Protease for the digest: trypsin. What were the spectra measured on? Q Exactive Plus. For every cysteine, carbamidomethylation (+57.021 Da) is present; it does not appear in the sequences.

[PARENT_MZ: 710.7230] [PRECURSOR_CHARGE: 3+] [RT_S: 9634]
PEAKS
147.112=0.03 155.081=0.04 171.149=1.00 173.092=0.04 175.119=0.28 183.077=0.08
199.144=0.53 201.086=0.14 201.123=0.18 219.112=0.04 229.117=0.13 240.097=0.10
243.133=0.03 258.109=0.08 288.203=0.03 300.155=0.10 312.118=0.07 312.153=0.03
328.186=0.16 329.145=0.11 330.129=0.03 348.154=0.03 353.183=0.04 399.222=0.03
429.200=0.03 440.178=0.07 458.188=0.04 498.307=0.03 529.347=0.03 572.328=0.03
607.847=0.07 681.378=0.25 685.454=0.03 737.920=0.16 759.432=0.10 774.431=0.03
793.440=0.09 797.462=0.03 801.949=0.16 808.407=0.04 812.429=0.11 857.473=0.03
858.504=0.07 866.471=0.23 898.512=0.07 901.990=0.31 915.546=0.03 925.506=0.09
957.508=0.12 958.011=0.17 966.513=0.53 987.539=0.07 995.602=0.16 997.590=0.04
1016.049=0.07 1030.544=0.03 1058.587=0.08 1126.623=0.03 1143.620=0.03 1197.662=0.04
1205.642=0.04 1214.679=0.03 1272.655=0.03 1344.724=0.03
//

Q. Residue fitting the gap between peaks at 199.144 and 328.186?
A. The interval measures 129.042 and matches glutamate (E), residue mass 129.043.

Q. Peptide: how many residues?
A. Number of residues: 19.

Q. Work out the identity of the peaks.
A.
175.12: y1 +R
685.45: y6
915.55: y8 +TE
572.33: y10^2 +EV
1214.68: y11 +A
607.85: y11^2
681.38: y12^2 +F
737.92: y13^2 +L
801.95: y14^2 +Q
866.47: y15^2 +E
901.99: y16^2 +A
966.51: y17^2 +E
1016.05: y18^2 +V
199.14: b2 +VV
328.19: b3 +E
399.22: b4 +A
498.31: y4-NH3
797.46: y7-NH3
898.51: y8-NH3
1126.62: y10-NH3
1197.66: y11-NH3
1344.72: y12-NH3
793.44: y14-NH3^2
857.47: y15-H2O^2
957.51: y17-H2O^2
171.15: a2
173.09: int EA-CO
183.08: int EA-H2O
201.09: int EA
201.12: int VT
219.11: int FA
229.12: int VE
240.10: int EQ-H2O
258.11: int EQ
300.16: int VEA
312.12: int EAE-H2O
329.15: int AEQ
330.13: int EAE
348.15: int FAE
429.20: int VEAE
458.19: int EAEQ
958.01: y17-H2O^2 iso1

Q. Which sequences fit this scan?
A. VVEAEQLFAEVTEVAALRR - 99%

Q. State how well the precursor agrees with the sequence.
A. By calculation the m/z is 710.7233, which means an error of -0.4 ppm.

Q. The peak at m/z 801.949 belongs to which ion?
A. For m/z 801.949, the assignment is y14^2: the last 14 residues (QLFAEVTEVAALRR), charge 2+.